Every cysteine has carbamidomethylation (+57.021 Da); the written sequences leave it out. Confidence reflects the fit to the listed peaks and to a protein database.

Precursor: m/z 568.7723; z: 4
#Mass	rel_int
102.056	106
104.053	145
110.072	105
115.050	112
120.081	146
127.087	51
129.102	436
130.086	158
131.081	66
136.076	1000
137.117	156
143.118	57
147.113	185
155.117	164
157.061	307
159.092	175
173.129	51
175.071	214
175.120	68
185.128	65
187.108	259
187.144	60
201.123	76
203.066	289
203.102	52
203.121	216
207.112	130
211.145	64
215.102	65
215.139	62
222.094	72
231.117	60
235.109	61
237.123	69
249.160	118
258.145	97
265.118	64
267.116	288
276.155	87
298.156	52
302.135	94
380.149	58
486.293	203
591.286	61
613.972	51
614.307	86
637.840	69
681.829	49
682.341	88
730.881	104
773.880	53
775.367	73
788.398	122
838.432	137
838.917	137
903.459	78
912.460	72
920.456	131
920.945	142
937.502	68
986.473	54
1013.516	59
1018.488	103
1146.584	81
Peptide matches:
- SDVMYTDWKKDKCEPLEK, firm
Calculated monoisotopic mass: 2271.0552 Da; Precursor error: +2.2 ppm; Cleavages seen: 14 of 17; Protein: Alpha-1-acid glycoprotein 2 (ORM2, P19652); Location: 171-188; Organism: Homo sapiens; Order taken from the database: S1-D2, C13-E14, P15-L16
Peak labels: y(1) (147.113) | y(2) (276.155) | y(4) (486.293) | y(6) (775.367) | y(7) (903.459) | y(8) (1018.488) | y(9) (1146.584) | y(10) 2+ (637.840) | y(11) 2+ (730.881) | y(12) 2+ (788.398) | y(13) 2+ (838.917) | y(14) 2+ (920.456) | y(14) 3+ (613.972) | b(2) (203.066) | b(3) (302.135) | y(1)-H2O (129.102) | y(1)-NH3 (130.086) | y(2)-H2O (258.145) | a(2) (175.071) | internal DV-CO (187.108) | internal VM-CO (203.121) | internal PL (211.145) | internal DV (215.102) | internal VM (231.117) | internal YT-CO (237.123) | internal YT (265.118) | imm. E (102.056) | imm. M (104.053) | imm. Y (136.076) | imm. W (159.092) | y(14) 3+ isotope (614.307)

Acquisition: This sample is of Homo sapiens origin. Conditions of this sample: material: breast tumour tissue (FFPE) spiked with super-SILAC mix. Protease: trypsin. The technique used to fragment the peptides was HCD.